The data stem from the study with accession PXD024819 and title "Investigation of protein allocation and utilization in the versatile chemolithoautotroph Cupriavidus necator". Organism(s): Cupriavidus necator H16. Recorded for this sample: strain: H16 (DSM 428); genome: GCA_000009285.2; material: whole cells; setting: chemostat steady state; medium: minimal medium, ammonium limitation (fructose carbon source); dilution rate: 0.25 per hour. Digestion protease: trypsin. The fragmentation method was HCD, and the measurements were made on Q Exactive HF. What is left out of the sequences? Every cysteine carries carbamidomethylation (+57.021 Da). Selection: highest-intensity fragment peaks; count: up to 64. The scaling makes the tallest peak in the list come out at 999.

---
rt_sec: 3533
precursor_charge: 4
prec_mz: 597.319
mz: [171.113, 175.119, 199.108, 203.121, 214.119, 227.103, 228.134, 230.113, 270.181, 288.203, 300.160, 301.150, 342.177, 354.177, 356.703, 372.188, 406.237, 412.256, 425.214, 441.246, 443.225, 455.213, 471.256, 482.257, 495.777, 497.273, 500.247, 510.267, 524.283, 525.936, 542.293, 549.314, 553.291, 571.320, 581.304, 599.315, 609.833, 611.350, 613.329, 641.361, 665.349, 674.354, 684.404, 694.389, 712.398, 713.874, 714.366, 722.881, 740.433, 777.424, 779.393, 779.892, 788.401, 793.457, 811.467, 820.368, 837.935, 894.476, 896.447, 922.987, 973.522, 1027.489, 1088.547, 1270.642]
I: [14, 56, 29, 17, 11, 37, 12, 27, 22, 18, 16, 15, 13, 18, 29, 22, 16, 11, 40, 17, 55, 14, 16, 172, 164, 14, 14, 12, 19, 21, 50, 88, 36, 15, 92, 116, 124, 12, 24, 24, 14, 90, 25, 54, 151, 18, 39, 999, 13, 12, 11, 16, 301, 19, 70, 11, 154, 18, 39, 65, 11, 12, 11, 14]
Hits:
  TGAAAAVGLVMPELDGRLDGFAVR: 0.99
Modified residues: none; Calculated monoisotopic mass: 2385.2475 Da; Intensity explained: 91%; Bonds covered: 16 of 23; Measured neutral mass: 2385.247 Da; Order taken from the database: T1-A3, G16-R17, L18-D19, G20-V23
Assigned peaks:
y1 +R	175.12
y5	549.31
y7 +LD	777.42
y9++ +GR	495.78
y10++ +D	553.29
y11++ +L	609.83
y12++ +E	674.35
y13++ +P	722.88
y13+++	482.26
y14++ +M	788.40
y14+++	525.94
y15++ +V	837.94
y16++ +L	894.48
y17++ +G	922.99
b3 +TGA	230.11
b4 +A	301.15
b5 +A	372.19
b6 +A	443.23
b7 +V	542.29
b8 +G	599.32
b9 +L	712.40
b10 +V	811.47
y9-NH3	973.52
y10-NH3	1088.55
y12-H2O++	665.35
y13-H2O++	713.87
y13-NH3++	714.37
y14-H2O++	779.39
y14-NH3++	779.89
b5-H2O	354.18
b6-H2O	425.21
b7-H2O	524.28
b8-H2O	581.30
b9-H2O	694.39
b10-H2O	793.46
a8	571.32
a9	684.40
int. AV	171.11
int. PE-CO	199.11
int. AAA	214.12
int. PE	227.10
int. AVG	228.13
int. VGL	270.18
int. PELD	455.21